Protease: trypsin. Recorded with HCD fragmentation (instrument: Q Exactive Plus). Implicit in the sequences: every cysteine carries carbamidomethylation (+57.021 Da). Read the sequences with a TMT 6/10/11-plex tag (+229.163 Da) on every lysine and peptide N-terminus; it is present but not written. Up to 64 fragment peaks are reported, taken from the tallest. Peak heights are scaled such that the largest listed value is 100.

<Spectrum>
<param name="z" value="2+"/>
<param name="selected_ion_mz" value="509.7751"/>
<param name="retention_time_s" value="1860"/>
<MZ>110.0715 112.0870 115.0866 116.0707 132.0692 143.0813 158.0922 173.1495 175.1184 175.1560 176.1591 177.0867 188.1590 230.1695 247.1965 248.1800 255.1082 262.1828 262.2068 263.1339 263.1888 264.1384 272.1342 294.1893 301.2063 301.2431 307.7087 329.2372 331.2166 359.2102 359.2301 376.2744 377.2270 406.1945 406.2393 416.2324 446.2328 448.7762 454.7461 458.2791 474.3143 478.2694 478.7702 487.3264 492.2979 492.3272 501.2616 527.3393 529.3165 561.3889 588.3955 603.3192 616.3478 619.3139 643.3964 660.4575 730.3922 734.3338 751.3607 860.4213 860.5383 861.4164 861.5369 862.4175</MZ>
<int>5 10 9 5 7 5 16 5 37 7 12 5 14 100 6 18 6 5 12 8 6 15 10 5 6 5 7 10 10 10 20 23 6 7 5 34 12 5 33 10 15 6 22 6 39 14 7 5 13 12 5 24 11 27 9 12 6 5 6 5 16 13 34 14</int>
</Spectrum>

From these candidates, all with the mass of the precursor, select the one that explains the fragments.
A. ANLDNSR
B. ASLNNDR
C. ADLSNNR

C, namely ADLSNNR.

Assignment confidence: confident
Fragment matches: 112.0870 R-NH3 immonium, 158.0922 y1-NH3, 175.1184 y1, 230.1695 whole tag, 272.1342 y2-NH3, 301.2063 b1, 416.2324 b2, 501.2616 p-NH3++, 529.3165 b3, 603.3192 y5, 616.3478 b4, 730.3922 b5